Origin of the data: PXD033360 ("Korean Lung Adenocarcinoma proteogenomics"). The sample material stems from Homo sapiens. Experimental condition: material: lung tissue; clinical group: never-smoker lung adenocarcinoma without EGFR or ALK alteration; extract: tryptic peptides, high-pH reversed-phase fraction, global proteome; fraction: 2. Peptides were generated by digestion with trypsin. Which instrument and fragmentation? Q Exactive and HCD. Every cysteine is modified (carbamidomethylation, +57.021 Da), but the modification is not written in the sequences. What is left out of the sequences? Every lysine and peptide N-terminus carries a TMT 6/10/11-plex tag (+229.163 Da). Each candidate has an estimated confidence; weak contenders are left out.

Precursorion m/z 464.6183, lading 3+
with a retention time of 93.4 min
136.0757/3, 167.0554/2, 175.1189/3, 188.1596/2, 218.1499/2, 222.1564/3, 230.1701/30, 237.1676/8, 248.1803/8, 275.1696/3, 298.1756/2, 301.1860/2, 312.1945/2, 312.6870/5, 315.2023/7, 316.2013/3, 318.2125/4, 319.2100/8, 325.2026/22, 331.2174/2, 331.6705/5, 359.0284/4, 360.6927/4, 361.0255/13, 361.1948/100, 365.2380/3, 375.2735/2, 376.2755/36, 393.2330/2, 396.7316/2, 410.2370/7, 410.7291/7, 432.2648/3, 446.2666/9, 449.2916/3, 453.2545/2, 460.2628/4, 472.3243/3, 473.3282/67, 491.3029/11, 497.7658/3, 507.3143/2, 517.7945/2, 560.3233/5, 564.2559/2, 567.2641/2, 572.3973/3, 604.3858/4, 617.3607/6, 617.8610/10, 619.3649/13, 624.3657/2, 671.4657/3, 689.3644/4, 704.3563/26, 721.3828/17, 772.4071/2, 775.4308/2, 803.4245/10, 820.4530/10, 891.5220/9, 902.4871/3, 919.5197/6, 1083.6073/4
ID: YRGDVVPK (99%)
Modifications: only the fixed ones; Molecular formula: C58[13C]8H108N14[15N]2O16; Monoisotopic mass: 1390.8338 Da; Error: -0.5 ppm; Matched intensity: 64%; Cleavages seen: 6 of 7; Neutral mass: 1390.833 Da
Interpreted peaks: 136.08 (imm. Y), 230.17 (cleaved tag), 237.17 (y2++), 275.17 (b2++), 361.19 (b4++), 365.24 (a1), 376.28 (y1), 393.23 (b1), 410.73 (b5++), 460.26 (b6++), 473.33 (y2), 491.30 (y7-H2O++), 572.40 (y3), 671.47 (y4), 704.36 (b4-NH3), 721.38 (b4), 803.42 (b5-NH3), 820.45 (b5), 891.52 (a6), 902.49 (b6-NH3), 919.52 (b6)